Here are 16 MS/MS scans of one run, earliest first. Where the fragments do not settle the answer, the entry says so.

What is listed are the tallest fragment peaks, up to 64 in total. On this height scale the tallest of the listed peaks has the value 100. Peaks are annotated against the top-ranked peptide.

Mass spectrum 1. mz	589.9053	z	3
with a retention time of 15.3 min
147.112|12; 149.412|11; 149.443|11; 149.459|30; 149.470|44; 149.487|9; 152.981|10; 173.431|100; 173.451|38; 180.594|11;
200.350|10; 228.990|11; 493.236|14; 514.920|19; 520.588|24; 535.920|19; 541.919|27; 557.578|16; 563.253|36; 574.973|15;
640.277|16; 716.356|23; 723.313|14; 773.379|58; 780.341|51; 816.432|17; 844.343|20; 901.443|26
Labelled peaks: none
Possible peptides: no reliable match

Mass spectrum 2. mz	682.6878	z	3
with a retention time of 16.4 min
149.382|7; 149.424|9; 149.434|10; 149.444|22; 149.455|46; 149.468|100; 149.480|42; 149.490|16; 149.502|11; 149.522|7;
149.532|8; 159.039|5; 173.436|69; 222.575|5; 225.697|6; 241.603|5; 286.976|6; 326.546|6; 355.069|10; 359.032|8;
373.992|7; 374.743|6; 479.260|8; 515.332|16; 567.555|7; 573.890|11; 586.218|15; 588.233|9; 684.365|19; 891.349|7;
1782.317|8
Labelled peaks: none
Possible peptides: no confident match

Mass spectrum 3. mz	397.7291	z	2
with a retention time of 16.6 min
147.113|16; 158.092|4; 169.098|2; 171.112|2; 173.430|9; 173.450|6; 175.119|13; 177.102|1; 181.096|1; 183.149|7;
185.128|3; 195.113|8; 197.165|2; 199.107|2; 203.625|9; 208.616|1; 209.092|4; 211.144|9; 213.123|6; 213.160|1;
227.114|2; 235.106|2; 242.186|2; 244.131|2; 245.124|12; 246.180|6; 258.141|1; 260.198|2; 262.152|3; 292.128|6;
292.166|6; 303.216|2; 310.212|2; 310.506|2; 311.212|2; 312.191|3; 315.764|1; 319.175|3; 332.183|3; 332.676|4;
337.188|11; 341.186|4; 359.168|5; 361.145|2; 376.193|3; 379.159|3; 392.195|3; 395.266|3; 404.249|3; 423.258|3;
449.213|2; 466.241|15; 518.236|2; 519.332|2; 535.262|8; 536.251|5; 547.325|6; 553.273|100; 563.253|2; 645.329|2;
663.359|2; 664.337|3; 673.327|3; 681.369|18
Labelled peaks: 175.119: y1 +R; 262.152: y2 +S; 466.241: y4 +GF; 553.273: y5 +S; 681.369: y6 +K; 341.186: y6^2+; 242.186: b2 +IK; 158.092: y1-NH3; 245.124: y2-NH3; 392.195: y3-NH3; 449.213: y4-NH3; 535.262: y5-H2O; 536.251: y5-NH3; 663.359: y6-H2O; 664.337: y6-NH3; 332.183: y6-H2O^2+; 332.676: y6-NH3^2+; 312.191: b3-NH3; 235.106: int. FS; 292.128: int. SGF; 379.159: int. SGFS
Possible peptides: {"IKSGFSR": "90%"}

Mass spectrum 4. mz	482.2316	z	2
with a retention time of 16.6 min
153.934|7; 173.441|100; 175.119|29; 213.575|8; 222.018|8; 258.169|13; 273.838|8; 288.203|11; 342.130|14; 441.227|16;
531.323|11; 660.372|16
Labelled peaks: 175.119: y1 +R; 288.203: y2 +I; 531.323: y4 +DK; 660.372: y5 +E
Possible peptides: {"[+42.0106]-M[+15.9949]NEDKIR": "95%"}

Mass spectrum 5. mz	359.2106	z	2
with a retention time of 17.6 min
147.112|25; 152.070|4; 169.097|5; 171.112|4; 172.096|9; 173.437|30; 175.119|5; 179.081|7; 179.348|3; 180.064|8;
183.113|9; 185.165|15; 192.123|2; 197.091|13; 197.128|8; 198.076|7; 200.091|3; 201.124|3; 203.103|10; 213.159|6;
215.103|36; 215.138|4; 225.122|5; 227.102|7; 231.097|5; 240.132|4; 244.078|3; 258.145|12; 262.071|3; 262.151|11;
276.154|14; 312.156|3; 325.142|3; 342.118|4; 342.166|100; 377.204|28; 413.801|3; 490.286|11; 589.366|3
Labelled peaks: 147.112: y1 +K; 276.154: y2 +E; 377.204: y3 +T; 490.286: y4 +I; 258.145: y2-H2O
Possible peptides: {"GAVITEK": "90%"}

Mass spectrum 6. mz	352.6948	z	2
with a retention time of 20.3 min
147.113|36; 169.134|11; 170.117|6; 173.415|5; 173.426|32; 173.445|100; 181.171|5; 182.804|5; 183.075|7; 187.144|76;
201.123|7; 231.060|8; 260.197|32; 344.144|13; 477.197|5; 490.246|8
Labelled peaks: none
Possible peptides: none found

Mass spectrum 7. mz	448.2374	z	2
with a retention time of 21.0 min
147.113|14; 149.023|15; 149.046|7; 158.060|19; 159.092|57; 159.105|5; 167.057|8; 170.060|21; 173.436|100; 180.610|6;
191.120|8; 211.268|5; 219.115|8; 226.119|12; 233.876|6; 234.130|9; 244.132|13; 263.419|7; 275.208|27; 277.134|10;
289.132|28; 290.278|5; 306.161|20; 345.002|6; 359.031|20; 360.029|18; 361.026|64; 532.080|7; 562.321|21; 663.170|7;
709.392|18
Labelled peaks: 147.113: y1 +K; 275.208: y2 +K; 562.321: y5 +ATD; 709.392: y6 +F; 306.161: a2; 159.092: imm(W)
Possible peptides: {"WFATDKK": "70%"}

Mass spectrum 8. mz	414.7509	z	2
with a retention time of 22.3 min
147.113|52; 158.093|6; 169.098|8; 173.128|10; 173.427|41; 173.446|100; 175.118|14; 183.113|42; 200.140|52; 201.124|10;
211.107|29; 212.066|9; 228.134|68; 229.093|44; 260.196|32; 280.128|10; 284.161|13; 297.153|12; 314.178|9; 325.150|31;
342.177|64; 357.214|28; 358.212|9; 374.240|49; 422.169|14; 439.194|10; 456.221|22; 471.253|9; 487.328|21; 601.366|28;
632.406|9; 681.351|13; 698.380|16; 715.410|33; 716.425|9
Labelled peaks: 147.113: y1 +K; 260.196: y2 +I; 374.240: y3 +N; 487.328: y4 +I; 601.366: y5 +N; 715.410: y6 +N; 358.212: y6^2+; 228.134: b2 +LN; 342.177: b3 +N; 357.214: y3-NH3; 698.380: y6-NH3; 211.107: b2-NH3; 325.150: b3-NH3; 200.140: a2; 314.178: a3; 229.093: int. NN; 456.221: int. NNIN
Possible peptides: {"LNNINIK": "95%"}

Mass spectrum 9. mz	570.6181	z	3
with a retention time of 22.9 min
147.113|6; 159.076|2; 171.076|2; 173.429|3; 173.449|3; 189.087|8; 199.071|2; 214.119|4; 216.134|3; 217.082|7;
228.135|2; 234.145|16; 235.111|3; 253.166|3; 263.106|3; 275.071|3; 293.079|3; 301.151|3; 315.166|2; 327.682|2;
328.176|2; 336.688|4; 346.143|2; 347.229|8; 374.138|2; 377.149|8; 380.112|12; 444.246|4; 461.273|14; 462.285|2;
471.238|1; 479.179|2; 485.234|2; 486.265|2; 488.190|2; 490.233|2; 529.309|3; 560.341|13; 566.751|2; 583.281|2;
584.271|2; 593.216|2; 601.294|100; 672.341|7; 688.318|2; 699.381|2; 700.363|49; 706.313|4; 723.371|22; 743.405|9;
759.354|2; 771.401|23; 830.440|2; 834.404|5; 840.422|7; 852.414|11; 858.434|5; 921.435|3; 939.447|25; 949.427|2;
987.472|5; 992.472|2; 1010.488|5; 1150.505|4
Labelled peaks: none
Possible peptides: no confident match

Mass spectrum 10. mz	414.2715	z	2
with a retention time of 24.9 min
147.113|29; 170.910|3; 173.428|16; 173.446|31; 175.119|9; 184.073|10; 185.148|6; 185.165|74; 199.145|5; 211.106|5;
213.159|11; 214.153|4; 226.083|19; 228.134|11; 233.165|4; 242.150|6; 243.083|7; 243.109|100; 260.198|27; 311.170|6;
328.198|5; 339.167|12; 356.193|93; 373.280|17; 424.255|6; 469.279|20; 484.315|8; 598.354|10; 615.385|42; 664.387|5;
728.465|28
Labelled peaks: 147.113: y1 +K; 260.198: y2 +I; 373.280: y3 +I; 615.385: y5 +NQ; 728.465: y6 +L; 213.159: b2 +VL; 484.315: y4-NH3; 598.354: y5-NH3; 185.165: a2; 356.193: int. LNQ; 469.279: int. LNQI
Possible peptides: {"VLNQIIK": "85%"}

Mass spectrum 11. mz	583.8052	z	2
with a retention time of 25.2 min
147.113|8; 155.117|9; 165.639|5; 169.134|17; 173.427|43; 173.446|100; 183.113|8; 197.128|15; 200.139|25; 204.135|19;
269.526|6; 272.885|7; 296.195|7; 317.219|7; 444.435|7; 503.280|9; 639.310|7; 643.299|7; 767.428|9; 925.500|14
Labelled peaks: 147.113: y1 +K; 204.135: y2 +G; 317.219: y3 +I; 767.428: y7; 925.500: y9 +GT
Possible peptides: {"SGPGTSYSIIGK": "90%"}

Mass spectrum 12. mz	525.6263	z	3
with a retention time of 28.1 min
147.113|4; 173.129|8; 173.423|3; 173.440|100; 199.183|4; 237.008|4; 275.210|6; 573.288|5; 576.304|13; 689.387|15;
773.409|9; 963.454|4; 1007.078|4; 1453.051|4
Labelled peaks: 147.113: y1 +K; 275.210: y2 +K; 576.304: y5 +GED; 689.387: y6 +I; 773.409: b7; 173.129: a2
Possible peptides: {"SIKDIESIIGEDKK": "90%"}

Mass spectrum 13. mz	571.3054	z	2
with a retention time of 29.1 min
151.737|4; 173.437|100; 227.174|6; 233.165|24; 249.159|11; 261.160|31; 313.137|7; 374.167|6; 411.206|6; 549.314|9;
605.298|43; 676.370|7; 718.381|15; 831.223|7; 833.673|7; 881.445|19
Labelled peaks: 605.298: y7; 718.381: y8 +I; 881.445: y9 +Y; 261.160: b2 +LF; 233.165: a2
Possible peptides: {"LFYIGAGTSGR": "90%"}

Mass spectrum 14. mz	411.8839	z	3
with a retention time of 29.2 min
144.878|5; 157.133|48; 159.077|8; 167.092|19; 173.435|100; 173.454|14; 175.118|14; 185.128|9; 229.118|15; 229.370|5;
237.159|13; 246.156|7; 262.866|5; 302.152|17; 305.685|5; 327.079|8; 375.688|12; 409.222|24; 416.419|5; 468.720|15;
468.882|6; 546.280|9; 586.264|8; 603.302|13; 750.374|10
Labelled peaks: none
Possible peptides: unknown

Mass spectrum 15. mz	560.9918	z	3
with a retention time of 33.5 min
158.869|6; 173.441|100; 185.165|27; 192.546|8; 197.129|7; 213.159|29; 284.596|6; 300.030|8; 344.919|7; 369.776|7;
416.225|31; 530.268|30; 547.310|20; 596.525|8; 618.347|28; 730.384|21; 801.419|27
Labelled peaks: 416.225: y4; 530.268: y5 +N; 730.384: y7 +SI; 801.419: y8 +A; 213.159: b2 +VL; 185.165: a2
Possible peptides: {"VLLPATTALASINPSGR": "90%"}

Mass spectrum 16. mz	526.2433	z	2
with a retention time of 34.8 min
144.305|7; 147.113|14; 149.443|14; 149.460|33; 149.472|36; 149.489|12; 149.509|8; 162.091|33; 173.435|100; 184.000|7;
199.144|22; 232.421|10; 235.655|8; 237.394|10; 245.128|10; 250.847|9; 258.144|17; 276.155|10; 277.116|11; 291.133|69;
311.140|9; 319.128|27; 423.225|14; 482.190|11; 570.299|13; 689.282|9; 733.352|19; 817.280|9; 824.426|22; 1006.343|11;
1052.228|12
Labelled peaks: none
Possible peptides: unknown

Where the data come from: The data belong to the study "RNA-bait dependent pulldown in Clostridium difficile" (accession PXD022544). The origin of the sample is Clostridioides difficile 630. Sample conditions: strain: 630; material: cell lysate; extract: RNA-bait pull-down eluate (streptavidin beads). Digestion protease: trypsin. Which instrument and fragmentation? Orbitrap Fusion and HCD.